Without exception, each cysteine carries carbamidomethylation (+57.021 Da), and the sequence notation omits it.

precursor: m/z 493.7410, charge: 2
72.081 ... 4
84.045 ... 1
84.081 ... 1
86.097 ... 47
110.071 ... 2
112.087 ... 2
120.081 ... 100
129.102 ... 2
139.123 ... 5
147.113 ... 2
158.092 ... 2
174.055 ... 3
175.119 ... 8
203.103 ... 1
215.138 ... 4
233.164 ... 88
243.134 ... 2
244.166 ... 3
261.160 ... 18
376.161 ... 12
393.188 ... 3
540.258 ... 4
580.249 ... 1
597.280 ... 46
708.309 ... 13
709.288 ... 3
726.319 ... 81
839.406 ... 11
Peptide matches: {"FLEGFW(+31.99)R": "90%"}
Elemental formula: C48H63N11O12 | Monoisotopic mass: 985.4658 Da | Precursor error: +1.7 ppm | Share of listed intensity explained: 95% | Source protein: Phosphoketolase (SMACR_06396, A0A8S8ZI62) | Residues: 319-325 | Neutral mass: 985.467 Da | Stretches of unproven order: none
Matched peaks:
120.081  immonium F
233.164  a2
726.319  y5
86.097  immonium L/I
597.280  y4
261.160  b2
708.309  y5-H2O
376.161  y2-NH3
839.406  y6
175.119  y1
540.258  y3
215.138  internal-LE-CO
709.288  y5-NH3
393.188  y2
158.092  y1-NH3
243.134  internal-LE
112.087  immonium R-NH3
580.249  y4-NH3
84.045  immonium E-H2O

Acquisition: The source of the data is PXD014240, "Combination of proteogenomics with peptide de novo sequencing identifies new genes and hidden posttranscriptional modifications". The sample material stems from Sordaria macrospora. Recorded for this sample: strain: R19027 (wild type); genotype: wild type; genome: PRJNA391581; material: mycelium; time: 7 days; medium: BMM liquid medium; method: trypsin digestion, pH 8. Protein cleavage by trypsin.